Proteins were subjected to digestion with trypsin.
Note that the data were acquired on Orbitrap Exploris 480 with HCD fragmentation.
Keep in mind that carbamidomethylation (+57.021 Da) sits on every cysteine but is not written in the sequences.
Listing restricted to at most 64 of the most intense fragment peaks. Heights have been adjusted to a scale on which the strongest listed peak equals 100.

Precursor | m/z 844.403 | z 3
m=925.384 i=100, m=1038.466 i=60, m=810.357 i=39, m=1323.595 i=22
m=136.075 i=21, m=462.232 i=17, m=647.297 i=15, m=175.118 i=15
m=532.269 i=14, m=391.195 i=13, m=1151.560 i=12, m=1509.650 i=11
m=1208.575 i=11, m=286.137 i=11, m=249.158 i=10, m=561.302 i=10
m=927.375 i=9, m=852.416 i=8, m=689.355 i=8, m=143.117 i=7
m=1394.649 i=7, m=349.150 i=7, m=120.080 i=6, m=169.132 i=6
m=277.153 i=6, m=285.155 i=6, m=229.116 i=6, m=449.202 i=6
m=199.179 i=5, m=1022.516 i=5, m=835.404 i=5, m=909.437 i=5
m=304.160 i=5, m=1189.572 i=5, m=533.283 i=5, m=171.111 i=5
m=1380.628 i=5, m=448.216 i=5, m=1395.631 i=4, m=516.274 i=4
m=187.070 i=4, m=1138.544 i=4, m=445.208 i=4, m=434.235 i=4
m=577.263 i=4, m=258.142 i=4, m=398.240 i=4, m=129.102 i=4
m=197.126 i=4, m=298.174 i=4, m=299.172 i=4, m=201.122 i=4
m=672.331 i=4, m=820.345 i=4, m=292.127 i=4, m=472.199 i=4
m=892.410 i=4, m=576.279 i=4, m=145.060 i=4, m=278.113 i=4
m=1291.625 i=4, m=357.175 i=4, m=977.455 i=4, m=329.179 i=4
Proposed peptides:
* LYNAVQYGIDAN[+0.9840]GLIDYDEVER, 99%
Modifications: deamidation on N12
Formula: C112H167N27O40
Calculated monoisotopic mass: 2530.1864 Da
Intensity explained: 84%
Cleavages seen: 19 of 21
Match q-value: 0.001
Labelled peaks:
y1	175.118
y2	304.160
y4	532.269
y5	647.297
y6	810.357
y7	925.384
y8	1038.466
y9	1151.560
y9^2	576.279
y12	1394.649
y13	1509.650
b2	277.153
b3	391.195
b4	462.232
b5	561.302
b6	689.355
b7	852.416
b8	909.437
b9	1022.516
b11	1208.575
b12	1323.595
b13	1380.628
b4-NH3	445.208
b6-NH3	672.331
b7-NH3	835.404
b8-NH3	892.410
a2	249.158
a4	434.235
internal AV-CO	143.117
internal AV	171.111
internal DA	187.070
internal ID-CO	201.122
internal ID	229.116
internal YN	278.113
internal NAV	285.155
internal GID	286.137
internal QY	292.127
internal AVQ	299.172
internal YNA	349.150
internal GIDA	357.175
internal YNAV	448.216
internal YGID	449.202
Y immonium	136.075